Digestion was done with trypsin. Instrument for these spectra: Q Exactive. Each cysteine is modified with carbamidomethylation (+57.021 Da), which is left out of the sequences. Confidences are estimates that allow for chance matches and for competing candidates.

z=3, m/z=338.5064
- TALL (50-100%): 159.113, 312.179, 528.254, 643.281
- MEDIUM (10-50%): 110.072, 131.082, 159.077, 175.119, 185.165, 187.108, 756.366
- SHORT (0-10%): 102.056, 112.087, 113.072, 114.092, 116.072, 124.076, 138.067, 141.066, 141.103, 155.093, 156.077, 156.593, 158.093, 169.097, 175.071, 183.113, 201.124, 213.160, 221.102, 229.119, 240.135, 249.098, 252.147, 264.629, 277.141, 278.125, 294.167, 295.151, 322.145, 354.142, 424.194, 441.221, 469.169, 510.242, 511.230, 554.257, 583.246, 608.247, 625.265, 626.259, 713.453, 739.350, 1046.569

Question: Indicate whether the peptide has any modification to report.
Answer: No, none.

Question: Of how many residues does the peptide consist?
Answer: Residues: 9.

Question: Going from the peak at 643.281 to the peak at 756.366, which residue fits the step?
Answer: The two peaks differ by 113.085; this matches leucine or isoleucine (L/I), residue mass 113.084.

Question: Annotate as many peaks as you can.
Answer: 175.119: y1 | 312.179: y2 | 156.593: y2++ | 441.221: y3 | 528.254: y4 | 264.629: y4++ | 643.281: y5 | 322.145: y5++ | 756.366: y6 | 159.077: b2 | 158.093: y1-NH3 | 294.167: y2-H2O | 295.151: y2-NH3 | 424.194: y3-NH3 | 510.242: y4-H2O | 511.230: y4-NH3 | 625.265: y5-H2O | 626.259: y5-NH3 | 141.066: b2-H2O | 240.135: b3-H2O | 131.082: a2 | 159.113: internal SV-CO | 169.097: internal SV-H2O | 185.165: internal VI-CO | 187.108: internal SV | 201.124: internal ID-CO | 213.160: internal VI | 229.119: internal ID | 354.142: internal SEH | 469.169: internal DSEH | 102.056: imm. E | 110.072: imm. H | 112.087: imm. R-NH3

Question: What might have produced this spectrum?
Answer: ASVIDSEHR
P(correct): 0.99
Competing matches: -

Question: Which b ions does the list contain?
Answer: b2.